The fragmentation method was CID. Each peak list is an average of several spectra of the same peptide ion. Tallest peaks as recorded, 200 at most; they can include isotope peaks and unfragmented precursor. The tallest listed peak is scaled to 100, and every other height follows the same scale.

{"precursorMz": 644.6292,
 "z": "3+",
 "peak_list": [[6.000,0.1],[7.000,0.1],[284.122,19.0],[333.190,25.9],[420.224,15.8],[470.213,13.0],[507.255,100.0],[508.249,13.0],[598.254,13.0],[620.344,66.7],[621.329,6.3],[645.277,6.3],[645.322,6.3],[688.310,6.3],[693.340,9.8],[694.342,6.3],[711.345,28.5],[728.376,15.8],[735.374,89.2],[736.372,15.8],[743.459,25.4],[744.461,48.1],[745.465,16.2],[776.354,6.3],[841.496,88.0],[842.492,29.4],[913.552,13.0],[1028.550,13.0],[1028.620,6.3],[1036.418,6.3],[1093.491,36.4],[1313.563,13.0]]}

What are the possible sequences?
GPEWQLQGDDADLSSSAR [almost certain, 99%]

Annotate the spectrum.
* 333.19 = y3
* 420.22 = y4
* 507.26 = y5
* 620.34 = y6
* 735.37 = y7
* 1036.42 = y10
* 1093.49 = y11
* 284.12 = b3
* 470.21 = b4
* 598.25 = b5
* 711.35 = b6
* 693.34 = b6-H2O
* 694.34 = b6-H2O 13C
* 736.37 = y7 13C